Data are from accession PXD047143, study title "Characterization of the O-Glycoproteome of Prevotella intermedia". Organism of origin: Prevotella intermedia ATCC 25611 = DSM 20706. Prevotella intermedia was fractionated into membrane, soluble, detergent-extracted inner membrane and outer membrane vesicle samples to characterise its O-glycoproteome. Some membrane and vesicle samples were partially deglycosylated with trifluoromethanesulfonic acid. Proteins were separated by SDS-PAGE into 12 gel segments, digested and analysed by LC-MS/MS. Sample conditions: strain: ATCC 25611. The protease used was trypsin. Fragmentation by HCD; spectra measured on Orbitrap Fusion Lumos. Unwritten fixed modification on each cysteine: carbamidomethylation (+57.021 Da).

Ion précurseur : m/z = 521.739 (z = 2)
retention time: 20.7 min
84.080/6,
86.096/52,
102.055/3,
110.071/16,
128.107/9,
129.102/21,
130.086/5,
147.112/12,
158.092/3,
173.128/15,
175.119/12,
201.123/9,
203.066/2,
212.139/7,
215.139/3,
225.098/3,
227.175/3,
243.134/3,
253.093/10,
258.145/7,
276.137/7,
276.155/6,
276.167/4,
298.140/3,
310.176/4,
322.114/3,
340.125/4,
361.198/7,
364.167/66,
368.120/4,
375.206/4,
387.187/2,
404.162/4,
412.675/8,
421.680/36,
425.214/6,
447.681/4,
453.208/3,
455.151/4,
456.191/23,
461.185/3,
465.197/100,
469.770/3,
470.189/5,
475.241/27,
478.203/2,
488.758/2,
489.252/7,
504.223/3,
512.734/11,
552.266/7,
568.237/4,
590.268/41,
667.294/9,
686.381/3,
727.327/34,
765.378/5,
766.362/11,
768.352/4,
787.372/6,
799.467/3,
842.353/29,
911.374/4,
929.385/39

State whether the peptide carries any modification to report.
The answer is no.

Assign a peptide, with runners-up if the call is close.
ISDHDNWR (0.99)

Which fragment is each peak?
86.096 = immonium L/I, 110.071 = immonium H, 158.092 = y1-NH3, 173.128 = a2, 175.119 = y1, 201.123 = b2, 203.066 = int SD, 225.098 = int DH-CO, 253.093 = int DH, 298.140 = b3-H2O, 322.114 = int SDH-H2O, 340.125 = int SDH, 361.198 = y2, 364.167 = y5²⁺, 368.120 = int DHD, 412.675 = y6-H2O²⁺, 421.680 = y6²⁺, 425.214 = a4, 453.208 = b4, 455.151 = int SDHD, 456.191 = y7-H2O²⁺, 465.197 = y7²⁺, 475.241 = y3, 512.734 = p-H2O²⁺, 568.237 = b5, 590.268 = y4, 727.327 = y5, 842.353 = y6, 911.374 = y7-H2O, 929.385 = y7

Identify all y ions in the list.
y1, y2, y3, y4, y5, y6 and y7.

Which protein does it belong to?
WbqC-like protein (CLI71_01755, A0A2A6EHW0), residues 73 to 80; the same sequence is also encoded elsewhere (other genes: 11).